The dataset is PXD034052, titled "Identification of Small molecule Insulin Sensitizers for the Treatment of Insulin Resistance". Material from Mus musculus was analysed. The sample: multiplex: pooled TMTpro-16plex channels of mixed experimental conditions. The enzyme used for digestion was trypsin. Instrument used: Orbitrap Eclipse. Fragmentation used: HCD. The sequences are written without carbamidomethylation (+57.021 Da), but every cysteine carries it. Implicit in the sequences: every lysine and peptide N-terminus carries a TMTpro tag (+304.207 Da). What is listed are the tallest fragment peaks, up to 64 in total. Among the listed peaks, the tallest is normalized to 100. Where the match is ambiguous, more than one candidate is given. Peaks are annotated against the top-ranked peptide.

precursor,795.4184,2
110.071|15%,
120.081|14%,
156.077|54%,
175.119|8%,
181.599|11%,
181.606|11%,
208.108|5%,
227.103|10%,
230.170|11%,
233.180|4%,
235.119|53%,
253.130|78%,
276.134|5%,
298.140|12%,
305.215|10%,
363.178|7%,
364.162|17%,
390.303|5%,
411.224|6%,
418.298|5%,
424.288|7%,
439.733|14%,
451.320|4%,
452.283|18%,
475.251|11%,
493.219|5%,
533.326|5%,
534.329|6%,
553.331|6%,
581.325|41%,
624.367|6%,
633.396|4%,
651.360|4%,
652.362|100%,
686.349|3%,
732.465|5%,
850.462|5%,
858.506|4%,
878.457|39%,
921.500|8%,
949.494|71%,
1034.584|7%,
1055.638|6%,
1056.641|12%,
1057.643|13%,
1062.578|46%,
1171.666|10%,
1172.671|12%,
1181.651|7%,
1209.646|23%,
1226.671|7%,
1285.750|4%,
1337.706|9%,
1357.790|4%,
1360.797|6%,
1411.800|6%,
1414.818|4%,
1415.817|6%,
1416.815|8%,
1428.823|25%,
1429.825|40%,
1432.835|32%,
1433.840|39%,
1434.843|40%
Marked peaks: {"immonium H": 110.071, "immonium F": 120.081, "y1": 156.077, "int. PE": 227.103, "y2-H2O": 235.119, "y2": 253.130, "int. FQ": 276.134, "int. EAP": 298.140, "cleaved tag": 305.215, "y3-H2O": 363.178, "y3-NH3": 364.162, "int. PEAL": 411.224, "a1": 424.288, "b1": 452.283, "a2": 553.331, "b2": 581.325, "a3": 624.367, "b3": 652.362, "int. PEALFQ": 686.349, "a5": 850.462, "b5": 878.457, "a6": 921.500, "b6": 949.494, "a7": 1034.584, "b7": 1062.578, "a8": 1181.651, "b8": 1209.646, "b9": 1337.706}
First choice: FEAPEALFQPH
Estimated confidence: 0.99
Molecular formula: C69[13C]7H109N15[15N]2O20
Calculated monoisotopic mass: 1588.8210 Da
Share of listed intensity explained: 63%
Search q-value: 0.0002
Source protein: Actin-related protein 2 (Actr2, P61161)
Residues: 259-269
Observed mass: 1588.822 Da